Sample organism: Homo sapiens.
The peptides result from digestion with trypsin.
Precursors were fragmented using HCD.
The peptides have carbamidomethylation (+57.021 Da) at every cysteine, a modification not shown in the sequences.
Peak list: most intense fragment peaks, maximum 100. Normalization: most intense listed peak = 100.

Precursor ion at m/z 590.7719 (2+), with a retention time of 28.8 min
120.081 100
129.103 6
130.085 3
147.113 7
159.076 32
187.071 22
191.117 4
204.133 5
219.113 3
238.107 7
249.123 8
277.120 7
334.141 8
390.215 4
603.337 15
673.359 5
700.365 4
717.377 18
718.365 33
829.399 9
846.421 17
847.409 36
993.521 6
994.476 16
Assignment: DAFEN[+0.9840]GRWGK, probability 99%
Elemental formula: C52H73N15O17
Backbone bonds with an ion: 7 of 9
Peak labels:
immonium F	120.081
y1-H2O	129.103
y1-NH3	130.085
y1	147.113
a2	159.076
b2	187.071
internal AF-CO	191.117
y2	204.133
internal AF	219.113
internal FE-CO	249.123
internal FE	277.120
b3	334.141
y3	390.215
y5	603.337
y6	718.365
y7-H2O	829.399
y7	847.409
y8	994.476